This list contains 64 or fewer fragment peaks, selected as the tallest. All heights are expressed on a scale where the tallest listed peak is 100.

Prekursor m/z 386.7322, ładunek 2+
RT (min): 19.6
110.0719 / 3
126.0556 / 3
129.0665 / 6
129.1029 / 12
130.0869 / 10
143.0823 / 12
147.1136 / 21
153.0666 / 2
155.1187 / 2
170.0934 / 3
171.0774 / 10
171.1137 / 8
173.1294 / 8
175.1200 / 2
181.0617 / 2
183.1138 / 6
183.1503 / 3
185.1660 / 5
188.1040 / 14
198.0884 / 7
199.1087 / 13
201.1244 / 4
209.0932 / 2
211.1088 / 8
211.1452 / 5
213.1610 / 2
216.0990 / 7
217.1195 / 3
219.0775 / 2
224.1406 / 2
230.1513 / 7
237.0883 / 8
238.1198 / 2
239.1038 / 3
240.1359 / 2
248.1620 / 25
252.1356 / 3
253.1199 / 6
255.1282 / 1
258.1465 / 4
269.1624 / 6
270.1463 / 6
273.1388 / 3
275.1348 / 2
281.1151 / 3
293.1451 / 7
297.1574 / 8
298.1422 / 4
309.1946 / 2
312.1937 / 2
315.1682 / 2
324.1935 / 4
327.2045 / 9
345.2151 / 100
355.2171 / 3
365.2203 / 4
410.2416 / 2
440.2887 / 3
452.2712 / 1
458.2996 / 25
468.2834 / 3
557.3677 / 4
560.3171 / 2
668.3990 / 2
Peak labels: y1 +K 147.11, y2 +T 248.16, y3 +P 345.22, y4 +I 458.30, y5 +V 557.37, b2 +NT 216.10, b3 +V 315.17, y1-H2O 129.10, y1-NH3 130.09, y2-H2O 230.15, y3-H2O 327.20, y4-H2O 440.29, b2-H2O 198.09, b3-H2O 297.16, b3-NH3 298.14, b4-H2O 410.24, a2 188.10, internal PT-CO 171.11, internal TV-CO 173.13, internal TV-H2O 183.11, internal IP-CO 183.15, internal VI-CO 185.17, internal PT 199.11, internal TV 201.12, internal IP 211.15, internal VI 213.16, internal IPT 312.19
Sequence: NTVIPTK (prob. 99%)
Elemental formula: C34H61N9O11
Calculated monoisotopic mass: 771.4491 Da
Intensity explained: 69%
Cleavages seen: 5 of 6
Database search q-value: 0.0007
Measured neutral mass: 771.450 Da
Stretches of unproven order: N1-T2

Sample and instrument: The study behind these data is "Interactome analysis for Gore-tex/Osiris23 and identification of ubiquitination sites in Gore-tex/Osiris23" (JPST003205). Source species: Drosophila melanogaster. Sample conditions: strain: Schneider 2 (S2) cells; material: cultured cells; medium: Sf-900II serum-free medium. Protein digestion was performed with trypsin.